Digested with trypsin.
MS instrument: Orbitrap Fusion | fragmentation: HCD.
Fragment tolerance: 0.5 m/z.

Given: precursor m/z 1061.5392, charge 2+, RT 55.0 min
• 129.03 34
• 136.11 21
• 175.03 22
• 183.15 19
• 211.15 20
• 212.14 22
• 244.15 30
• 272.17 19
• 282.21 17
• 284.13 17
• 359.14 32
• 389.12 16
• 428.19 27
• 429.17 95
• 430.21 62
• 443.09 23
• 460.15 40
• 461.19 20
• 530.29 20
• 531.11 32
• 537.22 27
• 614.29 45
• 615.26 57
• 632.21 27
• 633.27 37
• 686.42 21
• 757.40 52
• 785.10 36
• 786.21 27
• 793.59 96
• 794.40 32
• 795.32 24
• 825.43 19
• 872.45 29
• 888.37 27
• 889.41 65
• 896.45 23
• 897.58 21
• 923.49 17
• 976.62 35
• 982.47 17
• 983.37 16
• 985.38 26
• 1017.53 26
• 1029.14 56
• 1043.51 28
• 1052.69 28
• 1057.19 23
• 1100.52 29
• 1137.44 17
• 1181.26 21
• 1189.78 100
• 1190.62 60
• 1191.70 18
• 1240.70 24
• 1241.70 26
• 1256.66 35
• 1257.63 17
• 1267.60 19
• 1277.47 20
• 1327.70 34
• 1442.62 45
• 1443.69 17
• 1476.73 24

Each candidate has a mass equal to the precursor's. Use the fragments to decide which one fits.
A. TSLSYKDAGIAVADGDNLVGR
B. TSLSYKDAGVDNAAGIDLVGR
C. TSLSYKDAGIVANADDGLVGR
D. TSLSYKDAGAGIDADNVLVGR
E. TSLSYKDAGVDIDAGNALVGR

Answer E: TSLSYKDAGVDIDAGNALVGR.

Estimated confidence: confident
Peaks accounted for:
757.40: y8
1442.62: y15
1256.66: y13
1327.70: y14
872.45: y9
1100.52: y11
1052.69: precursor-H2O++
985.38: y10
795.32: b7
1476.73: b15-NH3
896.45: b18++
175.03: y1
686.42: y7
136.11: imm. Y
1257.63: y13 isotope
923.49: b9
1443.69: y15 isotope
284.13: b3-H2O
1137.44: b11
389.12: b4